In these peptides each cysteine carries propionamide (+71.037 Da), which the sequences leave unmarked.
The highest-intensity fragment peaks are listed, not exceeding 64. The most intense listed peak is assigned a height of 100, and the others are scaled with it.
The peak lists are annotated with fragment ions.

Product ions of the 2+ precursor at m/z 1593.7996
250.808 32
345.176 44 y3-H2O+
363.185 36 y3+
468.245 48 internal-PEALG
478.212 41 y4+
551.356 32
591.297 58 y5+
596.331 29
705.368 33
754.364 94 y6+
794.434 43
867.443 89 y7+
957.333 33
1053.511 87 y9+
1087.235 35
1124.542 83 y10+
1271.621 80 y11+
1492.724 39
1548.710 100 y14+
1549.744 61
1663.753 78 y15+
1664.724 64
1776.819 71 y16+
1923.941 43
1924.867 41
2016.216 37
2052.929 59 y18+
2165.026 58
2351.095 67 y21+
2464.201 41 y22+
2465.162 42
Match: LVGVGPEALGLQEFLDGGYFAGELYLDESK
Confidence in the match: fairly confident
Modifications: none
Formula: C147H220N32O47
Backbone bonds with an ion: 14 of 29
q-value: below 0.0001
Protein's organism: Bos taurus

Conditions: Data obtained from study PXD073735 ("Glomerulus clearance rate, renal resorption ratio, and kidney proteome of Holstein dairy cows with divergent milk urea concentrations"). The analysed material came from Bos taurus. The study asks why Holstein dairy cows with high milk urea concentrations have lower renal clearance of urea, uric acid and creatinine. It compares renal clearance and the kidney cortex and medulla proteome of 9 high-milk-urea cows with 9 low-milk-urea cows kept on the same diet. Conditions of this sample: strain: German Holstein; material: kidney cortex and medulla; medium: total mixed ration, 15% crude protein. Protease: trypsin. The instrument in this experiment was Q Exactive HF.